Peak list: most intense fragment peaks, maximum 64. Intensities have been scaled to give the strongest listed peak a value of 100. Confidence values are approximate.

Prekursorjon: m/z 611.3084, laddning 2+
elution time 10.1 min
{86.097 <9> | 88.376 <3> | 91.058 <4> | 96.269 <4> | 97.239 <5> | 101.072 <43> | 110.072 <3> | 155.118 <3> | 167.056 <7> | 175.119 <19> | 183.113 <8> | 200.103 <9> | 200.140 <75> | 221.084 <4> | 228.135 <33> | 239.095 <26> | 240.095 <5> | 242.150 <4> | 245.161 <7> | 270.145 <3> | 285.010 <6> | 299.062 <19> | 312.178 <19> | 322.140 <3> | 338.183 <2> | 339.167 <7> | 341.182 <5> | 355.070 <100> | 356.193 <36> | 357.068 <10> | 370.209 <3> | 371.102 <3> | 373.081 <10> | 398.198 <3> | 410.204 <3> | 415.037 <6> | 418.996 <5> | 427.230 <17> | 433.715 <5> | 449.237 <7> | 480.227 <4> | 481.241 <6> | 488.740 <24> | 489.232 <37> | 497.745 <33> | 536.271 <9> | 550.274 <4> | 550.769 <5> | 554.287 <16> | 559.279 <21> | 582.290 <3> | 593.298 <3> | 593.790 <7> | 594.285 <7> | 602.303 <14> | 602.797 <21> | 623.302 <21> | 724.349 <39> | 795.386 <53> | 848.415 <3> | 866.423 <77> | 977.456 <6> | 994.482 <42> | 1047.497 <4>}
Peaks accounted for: 175.119 -> y1 +R, 312.178 -> y2 +H, 449.237 -> y3 +H, 536.271 -> y4 +S, 623.302 -> y5 +S, 724.349 -> y6 +T, 795.386 -> y7 +A, 398.198 -> y7++, 866.423 -> y8 +A, 433.715 -> y8++, 994.482 -> y9 +Q, 497.745 -> y9++, 554.287 -> y10++ +L, 228.135 -> b2 +NL, 356.193 -> b3 +Q, 427.230 -> b4 +A, 1047.497 -> b10, 848.415 -> y8-H2O, 977.456 -> y9-NH3, 488.740 -> y9-H2O++, 489.232 -> y9-NH3++, 338.183 -> b3-H2O, 339.167 -> b3-NH3, 410.204 -> b4-NH3, 481.241 -> b5-NH3, 582.290 -> b6-NH3, 200.140 -> a2, 602.303 -> p-H2O++, 602.797 -> p-NH3++, 200.103 -> internal QA, 242.150 -> internal LQ, 86.097 -> imm. L/I, 101.072 -> imm. Q, 110.072 -> imm. H
Possible peptides: {"NLQAATSSHHR": "99%"}
Mods: none | Elemental formula: C49H80N20O17 | Intensity explained: 70% | Bonds covered: 10 of 10

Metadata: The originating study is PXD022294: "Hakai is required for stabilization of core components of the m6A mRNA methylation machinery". Sample species: Drosophila melanogaster. Conditions of this sample: strain: S2R+; material: cells; silac mix: Hakai knockdown (heavy) vs lacZ control knockdown (light), forward. Protein digestion was performed with trypsin. Measured on Q Exactive Plus (HCD).